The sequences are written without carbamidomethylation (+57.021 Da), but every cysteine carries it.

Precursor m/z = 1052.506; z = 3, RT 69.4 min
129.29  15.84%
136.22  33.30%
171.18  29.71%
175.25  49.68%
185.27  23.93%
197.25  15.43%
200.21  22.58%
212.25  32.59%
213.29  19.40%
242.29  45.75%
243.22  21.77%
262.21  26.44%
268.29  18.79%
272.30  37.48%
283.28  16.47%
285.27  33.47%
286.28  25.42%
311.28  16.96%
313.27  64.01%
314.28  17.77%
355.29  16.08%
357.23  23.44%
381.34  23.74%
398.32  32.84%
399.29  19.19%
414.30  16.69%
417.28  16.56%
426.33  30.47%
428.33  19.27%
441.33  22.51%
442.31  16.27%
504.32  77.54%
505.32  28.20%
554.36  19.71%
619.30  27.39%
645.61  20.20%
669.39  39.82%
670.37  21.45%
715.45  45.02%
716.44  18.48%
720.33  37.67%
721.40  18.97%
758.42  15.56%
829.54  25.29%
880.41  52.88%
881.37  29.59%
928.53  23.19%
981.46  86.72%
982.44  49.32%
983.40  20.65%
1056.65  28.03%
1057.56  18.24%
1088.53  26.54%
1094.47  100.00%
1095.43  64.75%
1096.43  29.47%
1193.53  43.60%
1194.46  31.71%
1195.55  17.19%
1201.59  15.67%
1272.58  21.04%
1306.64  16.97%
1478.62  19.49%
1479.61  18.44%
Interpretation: LGAALGADPATFM(ox)GM(ox)AGLGDLVLTCTDNQSR
ID confidence: high
Not ruled out: -
Modifications: oxidation on M13 and oxidation on M15 | Chemical formula: C131H215N37O47S3 | Calculated monoisotopic mass: 3154.4733 Da | Explained intensity: 59% | Bond coverage: 17 of 30 | Species: Escherichia coli
Identified fragments: 171.18 b2 | 175.25 y1 | 242.29 b3 | 262.21 y2 | 285.27 a4 | 313.27 b4 | 398.32 a5 | 426.33 b5 | 504.32 y4 | 505.32 y4 isotope | 554.36 b7 | 619.30 y5 | 669.39 b8 | 670.37 b8 isotope | 720.33 y6 | 721.40 y6 isotope | 880.41 y7 | 881.37 y7 isotope | 981.46 y8 | 982.44 y8 isotope | 1088.53 b23++ | 1094.47 y9 | 1095.43 y9 isotope | 1193.53 y10 | 1194.46 y10 isotope | 1306.64 y11 | 1478.62 y13 | 1479.61 y13 isotope

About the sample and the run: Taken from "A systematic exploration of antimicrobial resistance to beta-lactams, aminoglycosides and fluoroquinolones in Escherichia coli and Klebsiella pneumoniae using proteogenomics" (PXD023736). The biological source of the sample is Escherichia coli. Clinical Escherichia coli and Klebsiella pneumoniae isolates were profiled by whole genome sequencing, broth microdilution susceptibility testing and shotgun proteomics to see which antimicrobial resistance proteins can be detected by LC-MS/MS and explain resistance to beta-lactams, aminoglycosides and fluoroquinolones. Protein abundances, including porins, were compared between resistant and susceptible isolates. Sample conditions: material: cell pellet; medium: Mueller-Hinton II broth; time: overnight culture. The proteins were cleaved with trypsin. Which instrument and fragmentation? Orbitrap Fusion Lumos and HCD. Fragment masses are of low resolution, good to about 0.5 m/z.